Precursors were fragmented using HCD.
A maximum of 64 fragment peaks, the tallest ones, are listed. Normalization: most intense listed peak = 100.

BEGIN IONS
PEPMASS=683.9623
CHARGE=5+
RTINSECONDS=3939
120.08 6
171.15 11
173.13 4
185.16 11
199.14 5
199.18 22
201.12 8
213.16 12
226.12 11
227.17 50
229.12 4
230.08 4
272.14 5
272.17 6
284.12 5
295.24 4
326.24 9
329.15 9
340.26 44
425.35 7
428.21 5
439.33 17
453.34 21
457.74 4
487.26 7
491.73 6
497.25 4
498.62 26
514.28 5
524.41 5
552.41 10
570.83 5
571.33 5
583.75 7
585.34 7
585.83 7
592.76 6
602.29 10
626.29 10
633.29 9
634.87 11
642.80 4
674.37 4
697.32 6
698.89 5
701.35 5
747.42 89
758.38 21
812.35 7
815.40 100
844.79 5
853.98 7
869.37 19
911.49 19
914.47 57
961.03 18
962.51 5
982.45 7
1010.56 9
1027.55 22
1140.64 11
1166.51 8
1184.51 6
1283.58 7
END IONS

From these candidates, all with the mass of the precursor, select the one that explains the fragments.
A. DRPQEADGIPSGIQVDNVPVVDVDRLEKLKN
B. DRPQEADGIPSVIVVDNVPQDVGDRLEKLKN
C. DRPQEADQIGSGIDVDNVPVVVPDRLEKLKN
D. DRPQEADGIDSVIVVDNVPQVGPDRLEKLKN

Answer: D
Matched b and y fragment ions: 8 for A, 8 for B, 5 for C and 20 for D.

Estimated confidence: 99%
Marked peaks: 272.14 (b(2)), 329.15 (int QEA), 428.21 (int VVDN), 491.73 (b(9)²⁺), 497.25 (b(4)), 498.62 (y(13)³⁺), 583.75 (b(11)-H2O²⁺), 585.34 (y(10)²⁺), 585.83 (y(10)²⁺ isotope), 592.76 (b(11)²⁺), 626.29 (b(5)), 633.29 (b(12)-H2O²⁺), 634.87 (y(11)²⁺), 697.32 (b(6)), 698.89 (y(12)²⁺), 747.42 (y(13)²⁺), 812.35 (b(7)), 853.98 (y(15)²⁺), 869.37 (b(8)), 911.49 (y(16)²⁺), 961.03 (y(17)²⁺), 982.45 (b(9)), 1010.56 (y(18)²⁺), 1166.51 (b(11)-H2O), 1184.51 (b(11)), 1283.58 (b(12))
Further peaks fit a co-eluting peptide: LLLLVGGVDQSPR, charge 2, m/z 683.91; its peaks: 227.17 (b(2)), 272.17 (y(2)), 340.26 (b(3)), 453.34 (b(4)), 487.26 (y(4)), 552.41 (b(5)), 602.29 (y(5)), 701.35 (y(6)), 758.38 (y(7)), 815.40 (y(8)), 914.47 (y(9)), 1027.55 (y(10)), 1140.64 (y(11))